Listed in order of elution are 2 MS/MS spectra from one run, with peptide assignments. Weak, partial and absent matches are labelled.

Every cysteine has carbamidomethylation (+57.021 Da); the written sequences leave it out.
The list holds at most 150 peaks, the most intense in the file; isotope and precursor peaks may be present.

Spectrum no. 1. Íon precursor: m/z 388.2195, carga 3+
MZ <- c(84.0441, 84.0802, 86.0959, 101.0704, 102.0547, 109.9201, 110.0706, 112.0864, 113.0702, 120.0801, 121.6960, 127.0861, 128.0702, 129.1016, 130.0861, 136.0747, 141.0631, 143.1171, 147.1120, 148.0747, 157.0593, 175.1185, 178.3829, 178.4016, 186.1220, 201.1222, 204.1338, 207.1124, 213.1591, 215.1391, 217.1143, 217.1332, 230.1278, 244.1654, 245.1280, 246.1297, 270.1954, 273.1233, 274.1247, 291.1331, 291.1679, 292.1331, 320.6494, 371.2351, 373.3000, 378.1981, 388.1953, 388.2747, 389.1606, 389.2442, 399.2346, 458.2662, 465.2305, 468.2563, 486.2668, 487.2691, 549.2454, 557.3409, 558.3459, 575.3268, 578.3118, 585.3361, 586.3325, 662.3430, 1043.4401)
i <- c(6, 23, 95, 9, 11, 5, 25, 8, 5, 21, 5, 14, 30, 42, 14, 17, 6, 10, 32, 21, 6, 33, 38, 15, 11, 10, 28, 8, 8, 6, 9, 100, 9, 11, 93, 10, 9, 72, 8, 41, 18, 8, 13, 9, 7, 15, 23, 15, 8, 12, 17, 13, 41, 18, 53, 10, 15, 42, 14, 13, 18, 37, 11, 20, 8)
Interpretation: RIESVLSSSGK
Conf.: 0.99
Annotation: {"84.0441": "imm(E-H2O)", "84.0802": "imm(K-NH3)", "86.0959": "imm(L/I)", "102.0547": "imm(E)", "112.0864": "imm(R-NH3)", "127.0861": "b2-NH3^2", "129.1016": "y1-H2O", "130.0861": "y1-NH3", "147.1120": "y1", "186.1220": "y2-H2O", "204.1338": "y2", "270.1954": "b2", "291.1679": "y3", "371.2351": "a3", "378.1981": "y4", "399.2346": "b3", "465.2305": "y5", "468.2563": "b4-H2O", "486.2668": "b4", "487.2691": "b4 M+1", "557.3409": "a5", "558.3459": "a5 M+1", "578.3118": "y6", "585.3361": "b5"}

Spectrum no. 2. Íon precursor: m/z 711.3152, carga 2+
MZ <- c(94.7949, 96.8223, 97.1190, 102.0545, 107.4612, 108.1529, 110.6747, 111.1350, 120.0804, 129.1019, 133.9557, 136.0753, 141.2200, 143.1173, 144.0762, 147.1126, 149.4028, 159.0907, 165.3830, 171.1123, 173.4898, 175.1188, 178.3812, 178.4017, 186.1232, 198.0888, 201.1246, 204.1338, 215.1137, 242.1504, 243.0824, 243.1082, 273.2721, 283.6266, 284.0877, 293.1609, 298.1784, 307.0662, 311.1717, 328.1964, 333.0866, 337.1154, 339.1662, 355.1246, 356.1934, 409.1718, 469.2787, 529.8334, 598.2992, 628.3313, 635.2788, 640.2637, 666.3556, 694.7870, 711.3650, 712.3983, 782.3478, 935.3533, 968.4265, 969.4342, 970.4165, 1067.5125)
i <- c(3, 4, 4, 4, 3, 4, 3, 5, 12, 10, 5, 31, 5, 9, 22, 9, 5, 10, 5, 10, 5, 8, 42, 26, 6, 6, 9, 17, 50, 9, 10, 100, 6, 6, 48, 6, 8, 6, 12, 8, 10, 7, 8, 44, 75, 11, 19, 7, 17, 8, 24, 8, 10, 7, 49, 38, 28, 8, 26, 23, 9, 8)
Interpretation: D[-18.0106]GEAVWFGCDVGK
Conf.: 0.75
Other candidates: DGE[-18.0106]AVWFGCDVGK (prob. 0.15)
Positional isomers that this scan does not fully resolve.
Annotation, assuming the first: {"102.0545": "imm(E)", "120.0804": "imm(F)", "129.1019": "y1-H2O", "147.1126": "y1", "159.0907": "imm(W)", "186.1232": "y2-H2O", "204.1338": "y2", "284.0877": "b3", "333.0866": "int(GCD)", "337.1154": "b4-H2O", "355.1246": "b4", "635.2788": "y6", "782.3478": "y7", "968.4265": "y8", "969.4342": "y8 M+1"}

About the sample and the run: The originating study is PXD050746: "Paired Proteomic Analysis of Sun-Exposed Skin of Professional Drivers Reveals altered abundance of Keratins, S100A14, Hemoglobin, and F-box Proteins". The sample under study is from Homo sapiens. Facial skin collected by microdermabrasion-like sampling; bead-vortex lysis, RapiGest extraction, reduction, alkylation, trypsin digestion, desalting; nanoLC-MS/MS data-dependent acquisition on Orbitrap Fusion Lumos, label-free XIC quantitation in PatternLab V. Experimental condition: material: facial skin (microdermabrasion sample). Protease for the digest: trypsin. Spectra from Orbitrap Fusion Lumos, fragmentation method HCD.